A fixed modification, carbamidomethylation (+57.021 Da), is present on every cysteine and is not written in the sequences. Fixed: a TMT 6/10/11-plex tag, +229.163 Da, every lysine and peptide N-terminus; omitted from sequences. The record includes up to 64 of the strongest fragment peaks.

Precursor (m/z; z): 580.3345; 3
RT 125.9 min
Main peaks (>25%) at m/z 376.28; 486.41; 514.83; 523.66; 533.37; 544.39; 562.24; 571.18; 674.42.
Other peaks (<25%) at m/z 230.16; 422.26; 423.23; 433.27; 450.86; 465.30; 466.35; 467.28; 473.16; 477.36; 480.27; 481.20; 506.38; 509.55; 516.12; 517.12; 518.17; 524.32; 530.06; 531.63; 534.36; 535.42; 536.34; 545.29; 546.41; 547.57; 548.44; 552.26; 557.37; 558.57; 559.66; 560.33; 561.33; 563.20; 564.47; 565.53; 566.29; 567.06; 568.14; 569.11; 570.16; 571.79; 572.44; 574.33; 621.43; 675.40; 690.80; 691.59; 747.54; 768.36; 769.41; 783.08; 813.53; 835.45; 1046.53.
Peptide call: LAFLPEAFDFIAR
Assignment confidence: 0.90
Mods: only the fixed ones
Elemental formula: C82[13C]4H128N17[15N]O20
Calculated monoisotopic mass: 1737.9657 Da
Explained intensity: 28%
Organism: Homo sapiens
Measured neutral mass: 1737.982 Da
Residues the ladder does not order: L1-F3, P5-E6, F10-I11
Assignments: {"b6^2+": 450.86, "b7-18^2+": 477.36, "b7^2+": 486.41, "y4": 506.38, "a3 or y9^2+": 533.37, "b3": 561.33, "precursor-18^3+": 574.33, "y5": 621.43, "b4": 674.42, "b4 iso1": 675.40, "b11^2+": 747.54, "y6": 768.36, "y6 iso1": 769.41, "b12^2+": 783.08}

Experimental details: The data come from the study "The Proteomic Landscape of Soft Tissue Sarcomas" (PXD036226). The analysed material came from Homo sapiens. Sample details: material: formalin-fixed paraffin-embedded tumour tissue; clinical group: soft tissue sarcoma; mixed: 10 sarcoma patient samples plus pooled reference; fraction: high-pH fraction 05. Proteins were cut into peptides with trypsin. Instrument used: Orbitrap Fusion Lumos. Fragmentation used: CID. Fragment masses are of low resolution, good to about 0.5 m/z.